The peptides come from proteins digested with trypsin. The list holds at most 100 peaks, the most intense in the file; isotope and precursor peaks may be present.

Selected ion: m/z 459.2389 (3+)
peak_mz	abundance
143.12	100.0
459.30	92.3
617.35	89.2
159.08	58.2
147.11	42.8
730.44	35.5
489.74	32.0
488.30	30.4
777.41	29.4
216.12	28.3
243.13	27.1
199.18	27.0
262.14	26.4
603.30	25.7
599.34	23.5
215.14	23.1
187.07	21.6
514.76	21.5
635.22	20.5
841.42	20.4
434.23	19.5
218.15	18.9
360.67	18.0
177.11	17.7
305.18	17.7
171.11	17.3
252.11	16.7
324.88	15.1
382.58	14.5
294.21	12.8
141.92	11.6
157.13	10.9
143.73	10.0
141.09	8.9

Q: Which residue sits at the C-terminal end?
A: Lysine, K.

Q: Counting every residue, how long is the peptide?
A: 12 amino acid residues.

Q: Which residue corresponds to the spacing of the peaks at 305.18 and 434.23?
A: The interval measures 129.05 and matches glutamate (E), residue mass 129.04.

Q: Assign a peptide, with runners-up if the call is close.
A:
#1 GLINHM[+15.9949]LFESAK (0.99)

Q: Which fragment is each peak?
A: 143.12 is a2, 147.11 is y1, 171.11 is b2, 218.15 is y2, 305.18 is y3, 434.23 is y4, 489.74 is y8++, 603.30 is y10++, 777.41 is b7-H2O, 841.42 is y7

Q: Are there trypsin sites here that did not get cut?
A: Count: 0.

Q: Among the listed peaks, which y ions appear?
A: y1, y2, y3, y4, y7, y8 and y10.

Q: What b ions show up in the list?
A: b2.

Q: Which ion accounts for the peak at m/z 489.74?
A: m/z 489.74 is y8++: the last 8 residues (HMLFESAK), charge 2+.